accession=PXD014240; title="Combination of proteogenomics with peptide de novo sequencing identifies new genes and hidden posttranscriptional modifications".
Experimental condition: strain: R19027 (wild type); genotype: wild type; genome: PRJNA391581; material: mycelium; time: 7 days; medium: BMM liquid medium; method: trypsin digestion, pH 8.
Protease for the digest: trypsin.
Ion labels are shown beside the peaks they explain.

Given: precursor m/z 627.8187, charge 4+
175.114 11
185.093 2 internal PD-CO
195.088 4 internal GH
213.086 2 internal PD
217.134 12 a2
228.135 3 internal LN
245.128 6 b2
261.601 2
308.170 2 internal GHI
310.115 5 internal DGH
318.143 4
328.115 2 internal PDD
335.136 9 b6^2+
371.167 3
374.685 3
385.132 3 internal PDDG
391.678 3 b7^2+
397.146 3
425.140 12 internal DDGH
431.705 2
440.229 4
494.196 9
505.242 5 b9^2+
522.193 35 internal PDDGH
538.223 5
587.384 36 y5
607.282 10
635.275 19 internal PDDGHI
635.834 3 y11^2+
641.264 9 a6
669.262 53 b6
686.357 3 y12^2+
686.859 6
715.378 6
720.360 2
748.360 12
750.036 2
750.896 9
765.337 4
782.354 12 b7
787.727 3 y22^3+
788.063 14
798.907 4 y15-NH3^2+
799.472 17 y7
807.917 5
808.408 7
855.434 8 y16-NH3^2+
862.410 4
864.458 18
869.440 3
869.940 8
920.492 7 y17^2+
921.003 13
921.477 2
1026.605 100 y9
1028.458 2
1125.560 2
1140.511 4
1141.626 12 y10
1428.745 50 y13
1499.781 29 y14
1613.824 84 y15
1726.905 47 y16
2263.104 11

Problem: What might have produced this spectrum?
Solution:
  FPDDGHILNAGTEDARPDLVSLR (confidence 0.99)

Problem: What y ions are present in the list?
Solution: y5, y7, y9, y10, y11, y12, y13, y14, y15, y16, y17 and y22.

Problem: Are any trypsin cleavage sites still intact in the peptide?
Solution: No site was missed.